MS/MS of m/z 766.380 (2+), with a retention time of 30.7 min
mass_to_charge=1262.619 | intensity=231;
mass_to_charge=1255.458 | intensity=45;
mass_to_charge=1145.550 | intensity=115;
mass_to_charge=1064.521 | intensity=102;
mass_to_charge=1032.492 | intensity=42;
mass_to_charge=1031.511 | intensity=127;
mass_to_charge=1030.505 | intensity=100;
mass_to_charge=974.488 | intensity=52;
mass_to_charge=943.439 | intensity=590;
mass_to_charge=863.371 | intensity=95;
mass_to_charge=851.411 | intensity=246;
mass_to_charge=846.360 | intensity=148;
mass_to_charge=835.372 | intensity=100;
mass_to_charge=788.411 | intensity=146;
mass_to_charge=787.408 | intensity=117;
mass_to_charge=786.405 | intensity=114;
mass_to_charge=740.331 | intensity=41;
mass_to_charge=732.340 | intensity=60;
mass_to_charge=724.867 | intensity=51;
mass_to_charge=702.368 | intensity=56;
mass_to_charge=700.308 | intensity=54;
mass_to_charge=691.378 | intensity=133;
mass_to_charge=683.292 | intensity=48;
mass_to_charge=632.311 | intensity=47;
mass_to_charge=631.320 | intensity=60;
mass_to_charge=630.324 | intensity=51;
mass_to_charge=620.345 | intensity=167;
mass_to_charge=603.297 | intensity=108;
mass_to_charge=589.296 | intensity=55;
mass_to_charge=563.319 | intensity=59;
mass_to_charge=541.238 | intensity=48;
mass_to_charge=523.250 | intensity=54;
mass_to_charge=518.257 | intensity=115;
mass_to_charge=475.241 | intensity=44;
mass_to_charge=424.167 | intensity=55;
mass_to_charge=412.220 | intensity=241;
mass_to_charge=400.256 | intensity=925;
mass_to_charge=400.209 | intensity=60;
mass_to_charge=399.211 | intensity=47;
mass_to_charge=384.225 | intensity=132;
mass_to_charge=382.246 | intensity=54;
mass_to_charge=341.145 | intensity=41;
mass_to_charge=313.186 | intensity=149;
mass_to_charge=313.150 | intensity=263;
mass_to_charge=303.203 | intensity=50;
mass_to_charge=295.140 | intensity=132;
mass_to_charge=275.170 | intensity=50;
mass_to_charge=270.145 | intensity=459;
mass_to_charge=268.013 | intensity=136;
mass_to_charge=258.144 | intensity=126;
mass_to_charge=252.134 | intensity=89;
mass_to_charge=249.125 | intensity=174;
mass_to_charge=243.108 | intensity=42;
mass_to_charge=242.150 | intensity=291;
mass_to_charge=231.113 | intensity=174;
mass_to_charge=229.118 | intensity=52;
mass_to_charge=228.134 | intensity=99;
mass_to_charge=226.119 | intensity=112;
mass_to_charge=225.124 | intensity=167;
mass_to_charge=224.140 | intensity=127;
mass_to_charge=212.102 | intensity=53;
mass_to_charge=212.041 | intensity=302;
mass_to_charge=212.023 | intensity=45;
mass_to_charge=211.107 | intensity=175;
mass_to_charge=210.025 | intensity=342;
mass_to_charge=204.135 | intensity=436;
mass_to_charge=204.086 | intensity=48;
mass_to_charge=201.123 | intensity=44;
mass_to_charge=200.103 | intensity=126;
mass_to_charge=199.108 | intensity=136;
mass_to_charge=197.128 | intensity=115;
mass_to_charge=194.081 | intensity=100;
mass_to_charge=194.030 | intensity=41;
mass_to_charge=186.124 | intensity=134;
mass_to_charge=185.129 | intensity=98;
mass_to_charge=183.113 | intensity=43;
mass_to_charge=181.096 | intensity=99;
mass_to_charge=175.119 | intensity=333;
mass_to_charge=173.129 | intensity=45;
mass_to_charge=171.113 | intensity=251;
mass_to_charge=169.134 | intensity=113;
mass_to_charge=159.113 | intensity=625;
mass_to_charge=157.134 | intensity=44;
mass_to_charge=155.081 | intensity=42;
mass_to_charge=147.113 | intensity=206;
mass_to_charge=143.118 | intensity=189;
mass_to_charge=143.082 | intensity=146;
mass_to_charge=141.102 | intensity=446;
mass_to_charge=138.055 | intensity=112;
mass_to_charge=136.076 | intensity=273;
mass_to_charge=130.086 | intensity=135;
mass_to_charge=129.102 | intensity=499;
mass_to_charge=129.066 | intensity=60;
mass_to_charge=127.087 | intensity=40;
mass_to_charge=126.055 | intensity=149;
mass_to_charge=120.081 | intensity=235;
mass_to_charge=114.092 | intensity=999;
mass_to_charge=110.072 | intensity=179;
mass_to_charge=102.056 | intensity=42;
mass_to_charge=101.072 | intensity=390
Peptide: (+42.01)-VQPTNVC(+57.02)AGYPVGK
Probability: 99%
Formula: C67H106N18O21S
Matched intensity: 41%
Source protein: Acrosin (ACR, P10323)
Organism: Homo sapiens
Neutral mass: 1530.745 Da
Order not shown by the fragments: V1-Q2, P3-T4, N5-V6
Interpreted peaks: 114.092 = a1, 400.256 = y4, 129.102 = y1-H2O, 270.145 = b2, 204.135 = y2, 101.072 = Imm-Q, 242.150 = a2, 136.076 = Imm-Y, 313.150 = int(PTN), 851.411 = y8, 412.220 = int(PTNV), 1262.619 = y12, 147.113 = y1, 620.345 = y6, 130.086 = y1-NH3, 186.124 = y2-H2O, 691.378 = y7, 295.140 = int(PTN-H2O), 1064.521 = y10, 252.134 = b2-H2O, 563.319 = y5, 382.246 = y4-H2O, 303.203 = y3

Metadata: The sample under study is from Homo sapiens. Recorded for this sample: material: ejaculated spermatozoa. Proteins were subjected to digestion with trypsin. The spectra were recorded with HCD fragmentation.